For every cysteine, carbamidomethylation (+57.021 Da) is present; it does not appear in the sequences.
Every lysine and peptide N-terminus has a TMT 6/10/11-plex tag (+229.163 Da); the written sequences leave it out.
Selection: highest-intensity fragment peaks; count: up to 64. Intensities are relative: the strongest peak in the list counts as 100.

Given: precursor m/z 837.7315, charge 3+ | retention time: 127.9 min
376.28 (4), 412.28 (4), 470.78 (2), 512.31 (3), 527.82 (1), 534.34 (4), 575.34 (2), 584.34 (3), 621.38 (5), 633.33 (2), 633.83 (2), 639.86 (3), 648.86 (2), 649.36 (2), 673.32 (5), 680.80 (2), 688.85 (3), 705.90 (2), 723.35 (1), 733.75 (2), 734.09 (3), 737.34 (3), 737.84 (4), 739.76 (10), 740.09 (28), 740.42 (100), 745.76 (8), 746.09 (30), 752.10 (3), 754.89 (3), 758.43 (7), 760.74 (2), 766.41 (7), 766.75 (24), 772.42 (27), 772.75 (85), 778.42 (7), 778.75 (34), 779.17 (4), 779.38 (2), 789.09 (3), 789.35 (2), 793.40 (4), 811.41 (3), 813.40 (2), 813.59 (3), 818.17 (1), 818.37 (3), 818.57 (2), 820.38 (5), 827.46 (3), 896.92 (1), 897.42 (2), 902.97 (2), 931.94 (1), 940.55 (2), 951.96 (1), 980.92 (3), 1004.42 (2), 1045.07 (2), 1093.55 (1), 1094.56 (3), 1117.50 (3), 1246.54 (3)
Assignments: y(1) +K (376.28), y(3) +GT (534.34), y(4) +S (621.38), y(5) +H (758.43), y(9)^2 (633.33), b(6) (1004.42), b(7) +I (1117.50), b(8) +E (1246.54), b(9)^2 +N (680.80), b(10)^2 +L (737.34), y(5)-H2O (740.42), y(6)-H3PO4 (827.46), y(7)-H3PO4 (940.55), y(7)-H3PO4^2 (470.78), y(9)-H3PO4^2 (584.34), y(10)-H3PO4^2 (648.86), y(10)-H2O^2 (688.85), b(3)-H3PO4 (512.31), b(13)-H3PO4^2 (896.92), y(9)^2 M+1 (633.83), y(10)-H3PO4^2 M+1 (649.36), b(10)^2 M+1 (737.84), b(13)-H3PO4^2 M+1 (897.42)
Candidates: {"RGS[Phospho]S[Phospho]NLIENLLS[Phospho]HSGTK": "95%"}
PTMs: phosphorylation on S3, phosphorylation on S4 and phosphorylation on S12 | Elemental formula: C91[13C]8H172N27[15N]2O40P3 | Precursor mass error: -0.5 ppm | Matched intensity: 32% | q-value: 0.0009 | From protein: Uncharacterized protein (PF3D7_0813100, Q8IAW6) | Order taken from the database: R1-L6, L11-S12, G15-T16

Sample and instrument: Sample species: Plasmodium falciparum 3D7. Sample conditions: strain: 3D7 DiCre PP7-HA:loxP; material: schizonts (saponin-lysed parasite pellet); medium: RPMI 1640 with Albumax II in human erythrocytes; extract: SMOAC phosphopeptide enrichment, basic reversed-phase fractionation; tmt channels: vehicle (DMSO) vs rapamycin-induced PP7 disruption, 5 each; fraction: fraction 4. Peptides were generated by digestion with trypsin. Data were collected with CID fragmentation on Orbitrap Eclipse.